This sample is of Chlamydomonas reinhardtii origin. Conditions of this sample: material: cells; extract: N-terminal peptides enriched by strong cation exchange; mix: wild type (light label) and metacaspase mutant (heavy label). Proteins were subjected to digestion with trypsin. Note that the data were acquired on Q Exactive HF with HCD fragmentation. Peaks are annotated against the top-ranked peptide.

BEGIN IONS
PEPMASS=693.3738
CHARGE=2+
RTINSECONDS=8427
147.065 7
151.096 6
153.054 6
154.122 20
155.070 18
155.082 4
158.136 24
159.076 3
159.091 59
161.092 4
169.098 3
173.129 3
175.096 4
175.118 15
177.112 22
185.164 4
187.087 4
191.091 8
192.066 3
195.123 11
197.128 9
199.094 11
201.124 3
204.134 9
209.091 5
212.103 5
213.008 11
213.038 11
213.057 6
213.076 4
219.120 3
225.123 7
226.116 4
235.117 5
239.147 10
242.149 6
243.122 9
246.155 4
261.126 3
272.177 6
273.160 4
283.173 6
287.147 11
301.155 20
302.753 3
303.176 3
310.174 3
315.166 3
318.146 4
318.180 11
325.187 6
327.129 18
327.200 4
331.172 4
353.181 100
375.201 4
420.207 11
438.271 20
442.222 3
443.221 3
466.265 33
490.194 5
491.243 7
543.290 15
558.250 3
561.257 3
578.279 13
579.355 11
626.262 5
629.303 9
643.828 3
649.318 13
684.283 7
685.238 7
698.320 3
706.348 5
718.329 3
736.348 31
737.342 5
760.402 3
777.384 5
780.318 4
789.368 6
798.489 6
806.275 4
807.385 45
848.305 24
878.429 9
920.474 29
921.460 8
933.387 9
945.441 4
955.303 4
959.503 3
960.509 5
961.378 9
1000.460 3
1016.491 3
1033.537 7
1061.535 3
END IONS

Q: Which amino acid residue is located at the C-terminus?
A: K, that is, lysine.

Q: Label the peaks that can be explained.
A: y2 (204.13) | y4 (420.21) | y5 (491.24) | y6 (578.28) | y7 (649.32) | y8 (736.35) | y9 (807.39) | y10 (920.47) | y11 (1033.54) | b2 (225.12) | b3 (353.18) | b4 (466.27) | b5 (579.36) | y3-H2O (315.17) | y6-NH3 (561.26) | y8-H2O (718.33) | y9-H2O (789.37) | a2 (197.13) | a3 (325.19) | a4 (438.27)

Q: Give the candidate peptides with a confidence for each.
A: (-17.03)-QLQILASASASEGK
Probability correct: 90%
Also possible: nothing close

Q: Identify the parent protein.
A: LciD (CHLRE_04g222800v5, Q0Z9B8), residues 380 to 393; the same sequence is also encoded elsewhere (other genes: 1).

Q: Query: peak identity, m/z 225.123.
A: Peak m/z 225.123 -> b2: the first 2 residues (QL), charge 1+.

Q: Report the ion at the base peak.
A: That peak, m/z 353.181, is b3: the first 3 residues (QLQ), charge 1+.

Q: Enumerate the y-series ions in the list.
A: y2, y4, y5, y6, y7, y8, y9, y10 and y11.